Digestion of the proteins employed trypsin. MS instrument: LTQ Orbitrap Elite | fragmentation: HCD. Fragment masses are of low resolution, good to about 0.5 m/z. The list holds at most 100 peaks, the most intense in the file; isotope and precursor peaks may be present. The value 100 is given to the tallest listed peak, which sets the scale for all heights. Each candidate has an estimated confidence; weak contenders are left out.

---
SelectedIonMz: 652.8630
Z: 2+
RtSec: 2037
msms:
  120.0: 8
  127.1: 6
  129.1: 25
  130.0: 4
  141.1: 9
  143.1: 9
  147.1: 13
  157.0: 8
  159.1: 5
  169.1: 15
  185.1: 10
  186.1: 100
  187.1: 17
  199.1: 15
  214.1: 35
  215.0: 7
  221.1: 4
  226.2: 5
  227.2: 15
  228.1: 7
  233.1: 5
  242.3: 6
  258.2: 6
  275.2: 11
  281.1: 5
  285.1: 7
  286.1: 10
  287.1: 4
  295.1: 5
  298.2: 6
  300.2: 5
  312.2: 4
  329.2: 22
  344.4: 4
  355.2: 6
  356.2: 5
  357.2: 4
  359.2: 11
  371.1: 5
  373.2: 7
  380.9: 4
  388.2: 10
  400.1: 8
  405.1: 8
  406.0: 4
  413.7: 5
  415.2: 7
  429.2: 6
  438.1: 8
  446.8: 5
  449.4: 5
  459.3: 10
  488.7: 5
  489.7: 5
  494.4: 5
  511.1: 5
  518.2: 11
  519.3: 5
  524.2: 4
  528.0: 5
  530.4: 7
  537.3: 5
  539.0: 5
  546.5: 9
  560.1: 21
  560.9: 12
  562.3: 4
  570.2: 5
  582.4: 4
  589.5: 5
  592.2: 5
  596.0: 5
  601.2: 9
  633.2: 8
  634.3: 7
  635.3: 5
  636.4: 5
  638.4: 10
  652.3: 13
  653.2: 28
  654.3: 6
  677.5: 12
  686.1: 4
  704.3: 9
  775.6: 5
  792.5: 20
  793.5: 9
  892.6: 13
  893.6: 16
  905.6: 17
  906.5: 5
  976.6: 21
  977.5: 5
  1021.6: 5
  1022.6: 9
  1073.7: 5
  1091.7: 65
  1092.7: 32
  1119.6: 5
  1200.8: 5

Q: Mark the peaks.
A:
147.1  y1 +K
275.2  y2 +K
388.2  y3 +L
459.3  y4 +A
530.4  y5 +A
677.5  y6 +F
792.5  y7 +D
905.6  y8 +L
976.6  y9 +A
1091.7  y10 +D
546.5  y10(2+)
214.1  b2 +NV
329.2  b3 +D
400.1  b4 +A
129.1  y1-18
258.2  y2-17
312.2  b3-17
186.1  a2
120.0  imm(F)
793.5  y7 iso1
906.5  y8 iso1
977.5  y9 iso1
1092.7  y10 iso1

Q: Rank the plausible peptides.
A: NVDALDFAALKK
Confidence in the match: almost certain

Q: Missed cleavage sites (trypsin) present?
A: Yes: after K11 (1 in all).

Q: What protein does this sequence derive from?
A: Endoglucanase G (celCCG, P37700, Ruminiclostridium cellulolyticum), residues 670 to 681.

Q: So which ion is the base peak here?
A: The ion a2 gives the peak at m/z 186.1; it corresponds to the first 2 residues (NV), charge 1+, minus CO.